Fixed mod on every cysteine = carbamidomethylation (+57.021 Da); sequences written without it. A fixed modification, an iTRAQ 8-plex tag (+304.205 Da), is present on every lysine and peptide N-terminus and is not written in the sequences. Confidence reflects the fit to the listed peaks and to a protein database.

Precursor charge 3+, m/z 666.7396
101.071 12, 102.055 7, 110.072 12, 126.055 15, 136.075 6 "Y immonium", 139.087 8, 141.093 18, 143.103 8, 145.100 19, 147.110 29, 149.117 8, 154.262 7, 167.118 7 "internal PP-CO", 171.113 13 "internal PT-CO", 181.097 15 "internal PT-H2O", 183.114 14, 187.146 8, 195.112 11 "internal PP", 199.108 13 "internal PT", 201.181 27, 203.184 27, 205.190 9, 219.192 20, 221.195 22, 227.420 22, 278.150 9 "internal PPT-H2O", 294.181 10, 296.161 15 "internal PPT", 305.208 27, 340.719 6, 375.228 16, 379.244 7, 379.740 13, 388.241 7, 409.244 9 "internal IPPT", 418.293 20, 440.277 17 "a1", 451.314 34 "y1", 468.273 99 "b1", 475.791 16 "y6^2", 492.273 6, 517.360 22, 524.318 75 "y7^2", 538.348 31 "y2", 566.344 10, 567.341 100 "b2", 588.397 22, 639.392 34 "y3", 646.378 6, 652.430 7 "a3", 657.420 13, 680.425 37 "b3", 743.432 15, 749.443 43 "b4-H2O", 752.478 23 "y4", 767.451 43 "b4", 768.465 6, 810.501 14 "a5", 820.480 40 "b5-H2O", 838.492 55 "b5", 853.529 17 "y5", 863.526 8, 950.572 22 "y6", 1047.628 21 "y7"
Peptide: YVISAIPPTLTSK
Posterior probability: 99%
Not ruled out: none close
PTMs: only the fixed ones
Formula: C79[13C]14H156N20[15N]2O25
Theoretical neutral mass: 1997.2022 Da
Explained intensity: 62%
Backbone bonds with an ion: 12 of 12
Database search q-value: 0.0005
Protein match: Amine oxidase (MAOA, A0A452EMC8)
Protein positions: 191-203
Order not fixed by the main ion series: none

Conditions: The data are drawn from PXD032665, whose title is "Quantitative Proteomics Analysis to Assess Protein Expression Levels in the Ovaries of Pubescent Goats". Taxon: Capra hircus. The sample: strain: Anhui white goat; material: ovary; itraq mix: prepubertal and pubertal ovaries. For digestion, trypsin was used. These spectra were measured on Q Exactive HF.